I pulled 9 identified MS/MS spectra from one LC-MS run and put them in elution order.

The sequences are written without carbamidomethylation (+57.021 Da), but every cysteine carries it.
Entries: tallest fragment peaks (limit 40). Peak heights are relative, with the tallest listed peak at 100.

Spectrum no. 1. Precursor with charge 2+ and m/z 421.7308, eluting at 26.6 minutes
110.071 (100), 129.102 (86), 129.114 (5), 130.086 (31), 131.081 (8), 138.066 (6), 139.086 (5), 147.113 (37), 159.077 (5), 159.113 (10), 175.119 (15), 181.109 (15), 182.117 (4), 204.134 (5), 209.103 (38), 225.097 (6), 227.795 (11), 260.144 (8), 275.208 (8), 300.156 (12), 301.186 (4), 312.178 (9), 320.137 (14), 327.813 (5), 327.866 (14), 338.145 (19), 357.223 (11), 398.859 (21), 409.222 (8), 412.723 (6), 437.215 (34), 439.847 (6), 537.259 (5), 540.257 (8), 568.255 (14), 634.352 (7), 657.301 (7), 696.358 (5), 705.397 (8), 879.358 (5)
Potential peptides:
1. HAEVMKK: 99%
Modified residues: none | Matched intensity: 71%
Annotated peaks:
147.113 y1
275.208 y2
705.397 y6
209.103 b2
338.145 b3
437.215 b4
568.255 b5
129.102 y1-H2O
130.086 y1-NH3
320.137 b3-H2O
181.109 a2
409.222 a4
540.257 a5
412.723 p-H2O 2+
260.144 internal MK
300.156 internal AEV
110.071 Imm-H

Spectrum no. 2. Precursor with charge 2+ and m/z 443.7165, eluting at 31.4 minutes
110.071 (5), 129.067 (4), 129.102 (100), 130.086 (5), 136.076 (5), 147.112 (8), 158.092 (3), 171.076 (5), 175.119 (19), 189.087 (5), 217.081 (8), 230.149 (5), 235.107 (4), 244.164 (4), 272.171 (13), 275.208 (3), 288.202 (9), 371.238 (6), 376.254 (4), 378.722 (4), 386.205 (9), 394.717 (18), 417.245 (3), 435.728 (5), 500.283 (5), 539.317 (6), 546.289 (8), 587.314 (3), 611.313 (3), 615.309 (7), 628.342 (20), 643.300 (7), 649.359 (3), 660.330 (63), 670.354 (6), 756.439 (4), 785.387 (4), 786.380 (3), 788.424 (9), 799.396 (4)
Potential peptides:
1. TDMYTKK: 90%
Modified residues: none | Matched intensity: 38%
Annotated peaks:
147.112 y1
275.208 y2
376.254 y3
539.317 y4
670.354 y5
785.387 y6
217.081 b2
129.102 y1-H2O
130.086 y1-NH3
189.087 a2
136.076 Imm-Y
Likely also present: MKQEPVR (2+), giving y1 175.119, y3 371.238, y4 500.283, y5 628.342, y6 756.439

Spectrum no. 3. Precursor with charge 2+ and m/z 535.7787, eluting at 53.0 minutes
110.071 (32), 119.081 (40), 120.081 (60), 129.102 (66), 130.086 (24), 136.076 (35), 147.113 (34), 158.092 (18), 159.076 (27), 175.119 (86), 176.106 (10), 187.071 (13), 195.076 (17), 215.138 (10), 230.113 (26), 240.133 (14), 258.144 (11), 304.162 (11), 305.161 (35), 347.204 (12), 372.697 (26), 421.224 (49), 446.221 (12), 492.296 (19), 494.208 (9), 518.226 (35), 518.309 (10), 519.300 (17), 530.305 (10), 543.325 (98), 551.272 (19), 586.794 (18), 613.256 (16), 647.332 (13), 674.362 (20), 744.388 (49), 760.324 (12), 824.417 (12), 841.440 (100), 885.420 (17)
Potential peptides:
1. TQPPTIEER: 99%
Modified residues: none | Matched intensity: 34%
Annotated peaks:
175.119 y1
304.162 y2
647.332 y5
744.388 y6
372.697 y6 2+
841.440 y7
421.224 y7 2+
230.113 b2
158.092 y1-NH3
824.417 y7-NH3

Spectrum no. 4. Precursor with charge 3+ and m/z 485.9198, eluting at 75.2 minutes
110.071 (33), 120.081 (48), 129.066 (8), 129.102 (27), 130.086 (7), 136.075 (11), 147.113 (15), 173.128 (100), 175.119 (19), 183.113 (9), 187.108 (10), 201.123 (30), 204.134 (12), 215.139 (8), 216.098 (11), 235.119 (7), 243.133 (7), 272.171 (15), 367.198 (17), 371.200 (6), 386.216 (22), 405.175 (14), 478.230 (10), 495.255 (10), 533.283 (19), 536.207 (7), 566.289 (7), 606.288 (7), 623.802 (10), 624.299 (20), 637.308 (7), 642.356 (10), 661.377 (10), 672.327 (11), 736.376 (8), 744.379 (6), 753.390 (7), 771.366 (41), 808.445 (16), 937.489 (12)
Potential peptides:
1. TNLEEVQSALHSK: 90%
Modified residues: none | Matched intensity: 18%
Annotated peaks:
147.113 y1
371.200 y3
642.356 y6
216.098 b2
129.102 y1-H2O
130.086 y1-NH3
753.390 y7-NH3
110.071 Imm-H
Likely also present: LPDGHEFKFPNR (3+), giving y1 175.119, y3 386.216, y4 533.283, y5 661.377, y6 808.445, y7 937.489

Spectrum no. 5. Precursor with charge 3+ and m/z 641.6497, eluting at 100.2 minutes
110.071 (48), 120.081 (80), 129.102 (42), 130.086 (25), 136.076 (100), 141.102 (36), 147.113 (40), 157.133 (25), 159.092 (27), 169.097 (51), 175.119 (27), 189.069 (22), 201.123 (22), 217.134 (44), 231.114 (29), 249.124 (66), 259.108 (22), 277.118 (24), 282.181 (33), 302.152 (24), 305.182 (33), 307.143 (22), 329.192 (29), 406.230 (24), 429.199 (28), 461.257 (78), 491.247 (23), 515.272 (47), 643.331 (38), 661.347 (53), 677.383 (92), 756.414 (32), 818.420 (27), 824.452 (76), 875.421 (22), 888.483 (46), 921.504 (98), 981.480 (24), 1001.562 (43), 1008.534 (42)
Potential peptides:
1. IPHTDPVDYELQWGPR: 90%
Modified residues: none | Matched intensity: 22%
Annotated peaks:
175.119 y1
329.192 y3
515.272 y4
643.331 y5
756.414 y6
875.421 b8
110.071 Imm-H
136.076 Imm-Y
159.092 Imm-W
Likely also present: APIINIGIADTGK (2+), giving y1 147.113, b2 169.097, b3 282.181, y3 305.182, y5 491.247, y7 661.347, y9 888.483, y10 1001.562

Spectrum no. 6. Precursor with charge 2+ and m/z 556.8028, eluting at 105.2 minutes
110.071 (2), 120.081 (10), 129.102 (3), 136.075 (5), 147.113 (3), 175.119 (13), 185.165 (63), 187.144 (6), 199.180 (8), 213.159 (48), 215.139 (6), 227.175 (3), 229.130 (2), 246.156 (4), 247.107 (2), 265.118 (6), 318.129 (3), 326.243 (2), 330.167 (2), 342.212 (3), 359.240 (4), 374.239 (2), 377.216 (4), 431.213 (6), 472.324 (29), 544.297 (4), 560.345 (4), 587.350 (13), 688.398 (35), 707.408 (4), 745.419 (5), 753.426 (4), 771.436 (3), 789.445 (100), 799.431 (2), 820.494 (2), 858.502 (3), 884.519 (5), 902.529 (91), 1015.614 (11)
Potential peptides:
1. EYLFSVNIK: 90%
Modified residues: none | Matched intensity: 7%
Annotated peaks:
147.113 y1
374.239 y3
560.345 y5
707.408 y6
820.494 y7
129.102 y1-H2O
265.118 a2
120.081 Imm-F
136.075 Imm-Y

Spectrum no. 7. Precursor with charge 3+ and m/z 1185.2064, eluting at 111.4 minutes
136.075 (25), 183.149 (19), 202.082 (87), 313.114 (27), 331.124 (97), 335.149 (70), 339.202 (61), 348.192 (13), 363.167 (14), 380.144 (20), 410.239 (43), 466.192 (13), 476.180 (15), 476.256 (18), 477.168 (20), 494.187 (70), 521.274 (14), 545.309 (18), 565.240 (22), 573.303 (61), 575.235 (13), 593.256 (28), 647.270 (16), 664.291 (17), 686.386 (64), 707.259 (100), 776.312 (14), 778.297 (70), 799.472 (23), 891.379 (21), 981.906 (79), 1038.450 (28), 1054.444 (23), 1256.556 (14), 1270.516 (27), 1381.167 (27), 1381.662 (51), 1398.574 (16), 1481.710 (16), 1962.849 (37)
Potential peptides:
1. NSEYVAEPIQAYIIPSGDAHQSEYIAPCDCR: 90%
Modified residues: only the fixed ones | Matched intensity: 81%
Annotated peaks:
335.149 y2
707.259 y5
778.297 y6
891.379 y7
1054.444 y8
1270.516 y10
1398.574 y11
981.906 y17 2+
1038.450 y18 2+
202.082 b2
331.124 b3
494.187 b4
593.256 b5
664.291 b6
313.114 b3-H2O
476.180 b4-H2O
647.270 b6-NH3
776.312 b7-NH3
466.192 a4
339.202 internal PIQ
348.192 internal AYI
363.167 internal QAY
380.144 internal SEY
410.239 internal PIQA
565.240 internal PSGDAH
573.303 internal PIQAY
686.386 internal PIQAYI
136.075 Imm-Y

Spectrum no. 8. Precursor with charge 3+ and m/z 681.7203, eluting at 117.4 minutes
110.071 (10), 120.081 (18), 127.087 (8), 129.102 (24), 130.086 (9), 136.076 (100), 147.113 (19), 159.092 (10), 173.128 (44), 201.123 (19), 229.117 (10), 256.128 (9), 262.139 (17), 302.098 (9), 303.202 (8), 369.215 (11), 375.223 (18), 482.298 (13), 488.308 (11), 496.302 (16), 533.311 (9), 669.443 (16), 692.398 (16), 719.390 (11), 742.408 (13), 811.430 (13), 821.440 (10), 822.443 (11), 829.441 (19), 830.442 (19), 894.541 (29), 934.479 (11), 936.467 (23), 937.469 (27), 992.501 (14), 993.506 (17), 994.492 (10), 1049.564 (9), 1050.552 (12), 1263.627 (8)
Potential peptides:
1. SPALLPSTVEGPPGAPLLQAK: 90%
Modified residues: none | Matched intensity: 22%
Annotated peaks:
147.113 y1
894.541 y9
496.302 y10 2+
256.128 b3
369.215 b4
482.298 b5
129.102 y1-H2O
130.086 y1-NH3
201.123 y2-NH3
Likely also present: KLGGSLADSYLDEGFLLDK (3+), giving y2 262.139, y3 375.223, y4 488.308, y6 692.398, b8 742.408, y7 821.440, b9 829.441, y8 936.467, b10 992.501

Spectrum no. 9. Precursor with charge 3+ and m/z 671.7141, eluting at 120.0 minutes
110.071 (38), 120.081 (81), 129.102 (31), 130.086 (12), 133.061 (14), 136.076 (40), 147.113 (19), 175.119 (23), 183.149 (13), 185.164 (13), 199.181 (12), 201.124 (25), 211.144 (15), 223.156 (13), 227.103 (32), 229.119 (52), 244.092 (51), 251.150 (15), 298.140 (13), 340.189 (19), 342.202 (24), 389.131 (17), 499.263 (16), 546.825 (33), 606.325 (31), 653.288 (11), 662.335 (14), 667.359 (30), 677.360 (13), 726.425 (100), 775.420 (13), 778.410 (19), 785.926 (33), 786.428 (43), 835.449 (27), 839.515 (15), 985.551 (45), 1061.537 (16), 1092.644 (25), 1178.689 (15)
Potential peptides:
1. HTFLPAPAPELLPANVIGR: 90%
Modified residues: none | Matched intensity: 37%
Annotated peaks:
175.119 y1
726.425 y7
839.515 y8
1178.689 y11
499.263 b4
667.359 b6
835.449 b8
1061.537 b10
298.140 internal APE
340.189 internal PEL
110.071 Imm-H
120.081 Imm-F
Likely also present: GADCCVLVFDVTAPNTFK (3+), giving y1 147.113, b3 244.092, y5 606.325, y6 677.360, y7 778.410

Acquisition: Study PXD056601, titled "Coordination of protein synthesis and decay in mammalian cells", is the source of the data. The sample was prepared from Mus musculus. Enzyme used for proteolysis: trypsin. Setup: Orbitrap Exploris 480, HCD.